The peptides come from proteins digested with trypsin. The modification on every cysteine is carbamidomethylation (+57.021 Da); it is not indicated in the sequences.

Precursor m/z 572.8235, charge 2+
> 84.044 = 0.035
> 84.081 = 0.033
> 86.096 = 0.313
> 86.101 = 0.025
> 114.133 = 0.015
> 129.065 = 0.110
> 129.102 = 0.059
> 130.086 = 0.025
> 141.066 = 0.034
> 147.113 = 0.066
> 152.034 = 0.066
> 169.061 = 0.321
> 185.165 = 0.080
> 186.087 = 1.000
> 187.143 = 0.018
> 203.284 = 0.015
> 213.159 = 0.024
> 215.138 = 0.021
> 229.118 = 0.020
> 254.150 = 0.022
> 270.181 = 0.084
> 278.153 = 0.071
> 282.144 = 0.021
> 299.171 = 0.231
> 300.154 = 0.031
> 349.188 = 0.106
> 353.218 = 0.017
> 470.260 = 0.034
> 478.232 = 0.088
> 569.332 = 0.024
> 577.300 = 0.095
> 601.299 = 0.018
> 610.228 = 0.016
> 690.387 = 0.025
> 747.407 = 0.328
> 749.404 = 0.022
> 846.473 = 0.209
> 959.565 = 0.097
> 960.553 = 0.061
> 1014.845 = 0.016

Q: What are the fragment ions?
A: [(147.113, "y1 +K"), (278.153, "y2 +M"), (349.188, "y3 +A"), (478.232, "y4 +E"), (577.300, "y5 +V"), (690.387, "y6 +I"), (747.407, "y7 +G"), (846.473, "y8 +V"), (959.565, "y9 +I"), (186.087, "b2 +GQ"), (299.171, "b3 +I"), (129.102, "y1-H2O"), (130.086, "y1-NH3"), (169.061, "b2-NH3"), (282.144, "b3-NH3"), (185.165, "internal IV-CO"), (213.159, "internal IV"), (229.118, "internal VE"), (270.181, "internal IVG"), (300.154, "internal VEA"), (84.044, "immonium E-H2O"), (84.081, "immonium K-NH3"), (86.096, "immonium L/I")]

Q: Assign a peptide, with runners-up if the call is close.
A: GQIVGIVEAMK
Est. probability: 0.99
Other candidates: -

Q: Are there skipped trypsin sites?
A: Zero.

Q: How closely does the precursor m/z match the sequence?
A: The mass error is +0.2 ppm, as the calculated m/z is 572.8234.